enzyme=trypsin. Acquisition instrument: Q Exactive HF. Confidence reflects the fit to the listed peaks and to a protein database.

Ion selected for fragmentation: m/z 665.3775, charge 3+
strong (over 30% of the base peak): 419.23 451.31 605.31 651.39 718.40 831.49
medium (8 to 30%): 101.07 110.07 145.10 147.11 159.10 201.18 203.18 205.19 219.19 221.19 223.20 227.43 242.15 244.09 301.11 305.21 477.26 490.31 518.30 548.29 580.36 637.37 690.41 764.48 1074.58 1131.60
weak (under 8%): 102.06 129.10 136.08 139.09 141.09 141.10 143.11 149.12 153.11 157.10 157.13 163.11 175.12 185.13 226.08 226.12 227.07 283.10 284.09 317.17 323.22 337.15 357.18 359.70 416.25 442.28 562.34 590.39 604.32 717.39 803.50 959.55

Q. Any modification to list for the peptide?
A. Yes, the peptide is modified: an iTRAQ 8-plex tag on the N-terminus and an iTRAQ 8-plex tag on K14.

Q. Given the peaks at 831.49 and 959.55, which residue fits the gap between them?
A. Gap 128.06: glutamine (Q), residue mass 128.06.

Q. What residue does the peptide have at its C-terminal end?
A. That is lysine (K).

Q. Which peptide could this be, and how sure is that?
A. (+304.21)-GDAGLLQDGVLAEK(+304.21), probability 99%

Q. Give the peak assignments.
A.
- 451.31: y1 +K(+304.21)
- 580.36: y2 +E
- 651.39: y3 +A
- 764.48: y4 +L
- 518.30: y7^2 +DGV
- 477.26: b2 +(+304.21)-GD
- 548.29: b3 +A
- 605.31: b4 +G
- 718.40: b5 +L
- 831.49: b6 +L
- 959.55: b7 +Q
- 1074.58: b8 +D
- 1131.60: b9 +G
- 562.34: y2-18
- 690.41: a5
- 129.10: internal GV-28
- 157.10: internal GV
- 157.13: internal LA-28
- 185.13: internal LA
- 242.15: internal LQ
- 244.09: internal QD
- 301.11: internal QDG
- 357.18: internal LQD
- 101.07: immonium Q
- 102.06: immonium E
- 305.21: intact tag

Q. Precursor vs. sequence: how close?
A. m/z calculated: 665.3841. Resulting error: -9.9 ppm.

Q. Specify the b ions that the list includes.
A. b2, b3, b4, b5, b6, b7, b8 and b9.